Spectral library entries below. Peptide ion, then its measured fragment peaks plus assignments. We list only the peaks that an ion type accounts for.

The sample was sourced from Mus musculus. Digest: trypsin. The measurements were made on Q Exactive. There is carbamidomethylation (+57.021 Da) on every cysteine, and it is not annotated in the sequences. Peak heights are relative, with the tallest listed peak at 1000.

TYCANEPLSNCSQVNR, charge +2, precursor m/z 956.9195
133.043 | 277 imm. C(cam)
136.076 | 38 imm. Y
175.119 | 60 y1
204.082 | 61 internal CA-28
232.075 | 138 internal CA
237.123 | 291 a2
244.094 | 47 internal NE
265.119 | 144 b2
272.135 | 35 y2-17
289.161 | 142 y2
346.118 | 130 internal CAN
425.146 | 125 b3
475.160 | 148 internal CANE
587.785 | 59 y10(2+)
603.321 | 116 y5
721.268 | 62 b6-18
739.276 | 125 b6
877.395 | 125 y7
964.431 | 309 y8
1077.516 | 62 y9
1174.566 | 1000 y10
1285.573 | 55 y11-18
1303.612 | 57 y11
1304.626 | 72 y11 M+1
1417.637 | 159 y12
1488.701 | 128 y13
Estimated confidence: almost certain, 99%

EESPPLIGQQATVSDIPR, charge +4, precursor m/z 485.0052
175.119 | 346 y1
186.088 | 254 internal GQ
241.082 | 125 b2-18
255.145 | 414 y2-17
272.172 | 471 y2
308.196 | 201 internal PPL
314.146 | 85 internal GQQ
328.114 | 103 b3-18
385.183 | 87 internal GQQA
385.256 | 822 y3
421.280 | 99 internal PPLI
425.166 | 200 b4-18
443.178 | 101 b4
500.283 | 235 y4
540.230 | 120 b5
587.315 | 1000 y5
653.316 | 234 b6
686.385 | 377 y6
748.388 | 88 b7-18
766.405 | 84 b7
787.434 | 349 y7
840.461 | 113 y8-18
858.464 | 96 y8
986.526 | 92 y9
Estimated confidence: almost certain, 99%

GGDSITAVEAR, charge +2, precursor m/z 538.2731
84.045 | 286 imm. E-18
86.097 | 1000 imm. L/I
87.056 | 102 a2
102.056 | 81 imm. E
115.051 | 77 b2
175.119 | 279 y1
230.076 | 83 b3
246.157 | 149 y2
299.098 | 89 b4-18
317.109 | 119 b4
545.305 | 286 y5
646.355 | 647 y6
Estimated confidence: almost certain, 99%